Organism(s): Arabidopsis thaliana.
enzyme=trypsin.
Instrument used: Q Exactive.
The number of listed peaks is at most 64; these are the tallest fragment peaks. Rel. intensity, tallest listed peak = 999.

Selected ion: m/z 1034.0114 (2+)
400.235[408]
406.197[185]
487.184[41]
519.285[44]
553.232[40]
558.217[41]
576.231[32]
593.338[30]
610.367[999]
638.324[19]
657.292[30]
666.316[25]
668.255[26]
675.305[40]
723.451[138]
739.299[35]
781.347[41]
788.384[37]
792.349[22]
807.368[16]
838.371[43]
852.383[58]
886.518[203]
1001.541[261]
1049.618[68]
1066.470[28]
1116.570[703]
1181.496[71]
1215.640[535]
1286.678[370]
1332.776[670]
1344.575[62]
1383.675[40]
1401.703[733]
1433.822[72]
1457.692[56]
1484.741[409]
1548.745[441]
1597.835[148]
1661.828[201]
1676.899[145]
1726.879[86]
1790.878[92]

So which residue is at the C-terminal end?
R (arginine).

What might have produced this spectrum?
IYELM[Oxidation]DAVDDYIPIPQR (0.99)

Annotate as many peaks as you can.
400.24 y3, 610.37 y5, 723.45 y6, 886.52 y7, 1001.54 y8, 1116.57 y9, 1215.64 y10, 1286.68 y11, 1401.70 y12, 1548.75 y13, 1661.83 y14, 1790.88 y15, 406.20 b3, 519.29 b4, 666.32 b5, 781.35 b6, 852.38 b7, 1066.47 b9, 1181.50 b10, 1344.58 b11, 593.34 y5-NH3, 1383.68 y12-H2O, 1484.74 y13-CH4SO, 1597.84 y14-CH4SO, 1726.88 y15-CH4SO, 788.38 b7-CH4SO, 638.32 a5, 553.23 int(YELM[Oxidation])

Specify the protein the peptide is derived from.
Elongation factor Tu, chloroplastic (TUFA, P17745), residues 266 to 282 (other genes whose proteins hold it: 2).

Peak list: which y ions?
y3, y5, y6, y7, y8, y9, y10, y11, y12, y13, y14 and y15.

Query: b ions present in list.
b3, b4, b5, b6, b7, b9, b10 and b11.

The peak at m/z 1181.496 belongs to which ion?
m/z 1181.496 represents b10, namely the first 10 residues (IYELMDAVDD), charge 1+.